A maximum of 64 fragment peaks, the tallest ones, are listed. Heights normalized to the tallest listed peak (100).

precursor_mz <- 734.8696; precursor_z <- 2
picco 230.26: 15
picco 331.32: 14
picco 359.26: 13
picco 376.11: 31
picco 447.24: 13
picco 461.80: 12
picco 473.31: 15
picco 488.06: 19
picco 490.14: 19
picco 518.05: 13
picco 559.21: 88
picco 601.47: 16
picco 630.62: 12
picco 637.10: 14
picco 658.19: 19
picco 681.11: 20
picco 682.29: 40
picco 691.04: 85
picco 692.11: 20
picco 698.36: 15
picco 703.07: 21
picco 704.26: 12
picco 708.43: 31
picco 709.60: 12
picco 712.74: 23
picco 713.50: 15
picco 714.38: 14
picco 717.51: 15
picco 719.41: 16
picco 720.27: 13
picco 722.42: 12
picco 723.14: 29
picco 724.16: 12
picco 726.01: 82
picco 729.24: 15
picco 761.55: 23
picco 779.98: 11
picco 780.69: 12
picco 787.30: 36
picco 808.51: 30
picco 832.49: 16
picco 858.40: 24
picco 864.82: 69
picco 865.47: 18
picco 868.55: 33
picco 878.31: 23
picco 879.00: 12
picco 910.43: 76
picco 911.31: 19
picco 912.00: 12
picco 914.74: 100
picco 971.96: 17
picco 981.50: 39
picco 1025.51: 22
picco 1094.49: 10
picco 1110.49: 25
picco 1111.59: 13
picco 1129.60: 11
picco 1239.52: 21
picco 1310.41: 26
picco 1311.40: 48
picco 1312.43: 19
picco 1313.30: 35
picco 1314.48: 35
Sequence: [TMT6plex]-EELGEAMSAFR - almost certain, 99%
Modifications: a TMT 6/10/11-plex tag on the N-terminus
Explained intensity: 21%
From protein: U8 snoRNA-decapping enzyme (Nudt16, Q6P3D0)
Species: Mus musculus
Measured neutral mass: 1467.725 Da
Order not shown by the fragments: M7-R11
Fragment annotation:
picco 230.26: 15 [unknown]
picco 331.32: 14 [a_1]
picco 359.26: 13 [b_1]
picco 376.11: 31 [unknown]
picco 447.24: 13 [unknown]
picco 461.80: 12 [unknown]
picco 473.31: 15 [unknown]
picco 488.06: 19 [unknown]
picco 490.14: 19 [unknown]
picco 518.05: 13 [unknown]
picco 559.21: 88 [unknown]
picco 601.47: 16 [unknown]
picco 630.62: 12 [unknown]
picco 637.10: 14 [unknown]
picco 658.19: 19 [b_4]
picco 681.11: 20 [unknown]
picco 682.29: 40 [y_6]
picco 691.04: 85 [unknown]
picco 692.11: 20 [unknown]
picco 698.36: 15 [unknown]
picco 703.07: 21 [unknown]
picco 704.26: 12 [unknown]
picco 708.43: 31 [unknown]
picco 709.60: 12 [unknown]
picco 712.74: 23 [unknown]
picco 713.50: 15 [unknown]
picco 714.38: 14 [unknown]
picco 717.51: 15 [unknown]
picco 719.41: 16 [unknown]
picco 720.27: 13 [unknown]
picco 722.42: 12 [unknown]
picco 723.14: 29 [unknown]
picco 724.16: 12 [unknown]
picco 726.01: 82 [prec-H2O 2+]
picco 729.24: 15 [unknown]
picco 761.55: 23 [unknown]
picco 779.98: 11 [unknown]
picco 780.69: 12 [unknown]
picco 787.30: 36 [b_5]
picco 808.51: 30 [unknown]
picco 832.49: 16 [unknown]
picco 858.40: 24 [b_6]
picco 864.82: 69 [unknown]
picco 865.47: 18 [unknown]
picco 868.55: 33 [y_8]
picco 878.31: 23 [unknown]
picco 879.00: 12 [unknown]
picco 910.43: 76 [unknown]
picco 911.31: 19 [unknown]
picco 912.00: 12 [unknown]
picco 914.74: 100 [unknown]
picco 971.96: 17 [unknown]
picco 981.50: 39 [y_9]
picco 1025.51: 22 [unknown]
picco 1094.49: 10 [unknown]
picco 1110.49: 25 [y_10]
picco 1111.59: 13 [y_10 M+1]
picco 1129.60: 11 [b_9-H2O]
picco 1239.52: 21 [unknown]
picco 1310.41: 26 [unknown]
picco 1311.40: 48 [unknown]
picco 1312.43: 19 [unknown]
picco 1313.30: 35 [unknown]
picco 1314.48: 35 [unknown]

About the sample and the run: The study covers Homo sapiens and Mus musculus. Experimental condition: material: hippocampus; tmt channels: Ubqln2 knockout and wild type littermates mixed; method: TMT10-plex SPS-MS3, Orbitrap Fusion; fraction: 2. For digestion, trypsin was used. Fragment ions were generated by CID. MS2 resolution: low (0.5 m/z tolerance).